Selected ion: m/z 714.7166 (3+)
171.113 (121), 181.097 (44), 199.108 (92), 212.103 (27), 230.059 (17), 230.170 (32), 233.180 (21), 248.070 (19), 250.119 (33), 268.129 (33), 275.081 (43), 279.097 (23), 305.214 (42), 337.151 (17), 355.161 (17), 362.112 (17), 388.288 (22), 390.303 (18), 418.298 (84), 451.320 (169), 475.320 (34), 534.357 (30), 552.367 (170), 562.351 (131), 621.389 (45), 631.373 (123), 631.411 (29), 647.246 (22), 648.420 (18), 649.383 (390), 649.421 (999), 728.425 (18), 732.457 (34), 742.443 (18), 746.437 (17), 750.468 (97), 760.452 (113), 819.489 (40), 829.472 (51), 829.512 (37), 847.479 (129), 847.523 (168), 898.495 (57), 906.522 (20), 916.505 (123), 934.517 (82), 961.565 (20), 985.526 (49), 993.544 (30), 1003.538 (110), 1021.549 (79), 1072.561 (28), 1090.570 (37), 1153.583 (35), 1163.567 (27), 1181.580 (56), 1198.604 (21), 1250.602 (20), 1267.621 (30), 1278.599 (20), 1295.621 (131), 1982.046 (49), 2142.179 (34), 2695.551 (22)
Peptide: [+304.2071]-LGSSPTSSC[+57.0215]NPTPTK[+304.2071] [0.99]
PTMs: a TMTpro tag on the N-terminus, carbamidomethylation on C9 and a TMTpro tag on K15; Molecular formula: C78[13C]14H154N20[15N]4O31S; Calculated mass: 2141.1284 Da; Share of listed intensity explained: 85%; Bond coverage: 14 of 14; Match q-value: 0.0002; Protein match: Sperm antigen with calponin homology and coiled-coil domains 1 (Specc1, A0A0G2K5D7); Protein's organism: Rattus norvegicus; Order not shown by the fragments: none
Fragment assignments:
int PT-CO: 171.113
int PT-H2O: 181.097
int PT: 199.108
int NP: 212.103
int SC[+57.0215]-H2O: 230.059
int SC[+57.0215]: 248.070
int C[+57.0215]N: 275.081
cleaved tag: 305.214
int SC[+57.0215]N: 362.112
a1+: 390.303
b1+: 418.298
y1+: 451.320
b2+: 475.320
a3+: 534.357
y2+: 552.367
b3+: 562.351
a4+: 621.389
b4-H2O+: 631.373
y3-H2O+: 631.411
int PTSSC[+57.0215]N: 647.246
b4+: 649.383
y3+: 649.421
b5-H2O+: 728.425
y4-H2O+: 732.457
b5+: 746.437
y4+: 750.468
a6+: 819.489
b6-H2O+: 829.472
y5-H2O+: 829.512
b6+: 847.479
y5+: 847.523
a7+: 906.522
b7-H2O+: 916.505
b7+: 934.517
y6+: 961.565
b8-H2O+: 1003.538
b8+: 1021.549
a9+: 1153.583
b9-H2O+: 1163.567
b9+: 1181.580
a10+: 1267.621
b10-NH3+: 1278.599
b10+: 1295.621

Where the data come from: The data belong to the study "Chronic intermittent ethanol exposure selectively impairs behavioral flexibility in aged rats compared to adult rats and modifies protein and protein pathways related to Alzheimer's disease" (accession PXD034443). Biological source: Rattus norvegicus. Recorded for this sample: material: hippocampus; time: aged (70 weeks old at start); tmt mix: ethanol gavage and water gavage rats; fraction: 8. Digestion of the proteins employed trypsin. MS instrument: Q Exactive HF.